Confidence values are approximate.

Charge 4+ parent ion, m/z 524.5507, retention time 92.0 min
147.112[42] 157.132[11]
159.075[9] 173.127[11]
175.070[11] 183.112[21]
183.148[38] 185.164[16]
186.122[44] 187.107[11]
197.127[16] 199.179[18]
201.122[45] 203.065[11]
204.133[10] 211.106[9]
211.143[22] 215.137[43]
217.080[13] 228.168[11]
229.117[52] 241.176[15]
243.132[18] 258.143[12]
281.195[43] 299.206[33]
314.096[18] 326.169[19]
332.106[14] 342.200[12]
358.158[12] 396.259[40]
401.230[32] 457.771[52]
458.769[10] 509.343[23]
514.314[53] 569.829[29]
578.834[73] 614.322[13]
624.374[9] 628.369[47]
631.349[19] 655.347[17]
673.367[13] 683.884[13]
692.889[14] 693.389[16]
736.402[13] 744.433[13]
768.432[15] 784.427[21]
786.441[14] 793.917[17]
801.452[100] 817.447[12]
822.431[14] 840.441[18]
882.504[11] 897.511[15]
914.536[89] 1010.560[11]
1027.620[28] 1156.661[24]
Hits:
* GKLPIN[Deamidated]SEVEILGIREAQK (50%)
* GKLPLN[Deamidated]SEVEILGIREAQK (50%)
I/L variants: identical fragment masses.
Annotation under the best match: y7 (801.452); y8 (914.536); y10^2 (578.834); y9^2 (514.314); y8^2 (457.771); int. IN[Deamidated] (229.117); y11^2 (628.369); int. IN[Deamidated]-CO (201.122); b2 (186.122); b3-H2O (281.195); int. EI-CO (215.137); y1 (147.112); b4 (396.259); int. LP-CO (183.148); b3 (299.206); y7^2 (401.230); y10-H2O^2 (569.829); y9 (1027.620); y10 (1156.661); b5 (509.343); int. LP (211.143); y7-NH3 (784.427); y5 (631.349); int. PIN[Deamidated] (326.169); int. N[Deamidated]SE-H2O (314.096); b8 (840.441); int. EI (243.132); y14^2 (793.917); b7-H2O (693.389); y8-NH3 (897.511); int. N[Deamidated]SE (332.106); b8-H2O (822.431); y12^2 (692.889); int. SE (217.080); y5-NH3 (614.322); y13^2 (736.402); y6 (744.433); y12-H2O^2 (683.884); y2-NH3 (258.143); int. EVE (358.158); int. VEI (342.200); int. N[Deamidated]S-CO (175.070); y18-H2O^2 (1010.560); int. N[Deamidated]S (203.065)

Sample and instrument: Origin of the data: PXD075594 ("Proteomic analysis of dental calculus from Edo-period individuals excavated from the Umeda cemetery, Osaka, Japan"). Sample conditions: organism: Homo sapiens; material: dental calculus (archaeological). The sample was digested using trypsin. Instrument: Q Exactive Plus (fragmentation by HCD).